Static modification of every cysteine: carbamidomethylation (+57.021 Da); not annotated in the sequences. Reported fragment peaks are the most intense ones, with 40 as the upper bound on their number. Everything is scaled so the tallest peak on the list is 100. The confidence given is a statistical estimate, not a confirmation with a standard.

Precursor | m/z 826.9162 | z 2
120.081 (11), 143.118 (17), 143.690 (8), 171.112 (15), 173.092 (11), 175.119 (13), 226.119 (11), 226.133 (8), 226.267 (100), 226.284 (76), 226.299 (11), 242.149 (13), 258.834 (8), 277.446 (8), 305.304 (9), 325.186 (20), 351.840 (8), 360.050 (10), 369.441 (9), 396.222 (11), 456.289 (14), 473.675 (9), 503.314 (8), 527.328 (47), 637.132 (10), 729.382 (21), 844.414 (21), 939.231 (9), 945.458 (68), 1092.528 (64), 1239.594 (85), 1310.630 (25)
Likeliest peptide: GLATAFFTDSDAPLAR, probability 99%
Modified residues: none | Molecular formula: C74H113N19O24 | Calculated monoisotopic mass: 1651.8206 Da | Mass error: -1.7 ppm | Matched intensity: 60% | Bonds covered: 11 of 15 | Precursor neutral mass: 1651.818 Da | Residues whose order the peaks leave open: G1-L2, S10-D11, P13-A15
Annotated peaks:
| m/z | ion |
|---|---|
| 1239.59 | y(11) |
| 945.46 | y(9) |
| 1092.53 | y(10) |
| 527.33 | y(5) |
| 1310.63 | y(12) |
| 844.41 | y(8) |
| 729.38 | y(7) |
| 325.19 | b(4)-H2O |
| 143.12 | a(2) |
| 171.11 | b(2) |
| 456.29 | y(4) |
| 242.15 | b(3) |
| 175.12 | y(1) |
| 120.08 | immonium F |
| 396.22 | b(5)-H2O |
| 173.09 | internal AT |

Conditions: The study's record names Synechocystis sp. PCC 6803 and Chlamydomonas reinhardtii. Sample conditions: extract: co-immunoprecipitation eluate, in-gel trypsin digest. Protease for the digest: trypsin. Fragmented by HCD.